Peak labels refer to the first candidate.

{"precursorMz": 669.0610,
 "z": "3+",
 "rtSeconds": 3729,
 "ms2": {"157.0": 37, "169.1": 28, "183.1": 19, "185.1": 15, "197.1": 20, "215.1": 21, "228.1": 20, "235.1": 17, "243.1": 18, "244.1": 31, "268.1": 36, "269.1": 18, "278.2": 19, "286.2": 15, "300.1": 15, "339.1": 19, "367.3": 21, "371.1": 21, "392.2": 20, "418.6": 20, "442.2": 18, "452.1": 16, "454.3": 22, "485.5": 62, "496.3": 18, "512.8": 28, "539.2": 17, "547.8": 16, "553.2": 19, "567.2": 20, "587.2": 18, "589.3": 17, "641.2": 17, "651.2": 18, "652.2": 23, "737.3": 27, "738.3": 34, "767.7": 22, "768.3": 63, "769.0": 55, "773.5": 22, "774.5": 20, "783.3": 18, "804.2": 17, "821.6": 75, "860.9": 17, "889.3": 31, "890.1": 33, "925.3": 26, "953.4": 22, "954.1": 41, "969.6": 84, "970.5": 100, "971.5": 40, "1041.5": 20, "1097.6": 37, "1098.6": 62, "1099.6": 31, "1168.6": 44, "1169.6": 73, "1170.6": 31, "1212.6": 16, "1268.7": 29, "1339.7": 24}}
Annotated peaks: no ion series assigned
Interpretation: no peptide assigned

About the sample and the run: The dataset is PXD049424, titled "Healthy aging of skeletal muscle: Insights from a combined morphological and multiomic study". Organism of origin: Homo sapiens. Protease: trypsin. Which instrument and fragmentation? Orbitrap Fusion Lumos and HCD. Low-resolution MS/MS; allow 0.5 m/z on fragment masses.